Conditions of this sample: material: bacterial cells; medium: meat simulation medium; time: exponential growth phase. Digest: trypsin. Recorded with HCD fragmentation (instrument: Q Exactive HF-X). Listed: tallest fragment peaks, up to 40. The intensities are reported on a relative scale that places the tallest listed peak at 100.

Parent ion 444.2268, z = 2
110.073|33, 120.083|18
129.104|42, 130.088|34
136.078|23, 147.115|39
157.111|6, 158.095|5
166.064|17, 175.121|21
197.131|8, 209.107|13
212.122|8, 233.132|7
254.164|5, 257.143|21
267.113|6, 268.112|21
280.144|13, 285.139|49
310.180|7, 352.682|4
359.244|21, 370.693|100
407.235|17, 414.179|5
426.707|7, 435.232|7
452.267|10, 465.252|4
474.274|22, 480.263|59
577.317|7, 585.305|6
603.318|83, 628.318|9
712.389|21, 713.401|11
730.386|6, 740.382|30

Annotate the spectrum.
mz,ion
110.073,imm H
120.083,imm F
157.111,y1-18
158.095,y1-17
175.121,y1
257.143,a2
267.113,internal HE
285.139,b2
359.244,y3
370.693,y6^2
414.179,b3
474.274,y4
585.305,y5-18
603.318,y5
740.382,y6

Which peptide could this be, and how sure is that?
1. FHEDALR: very strong, 99%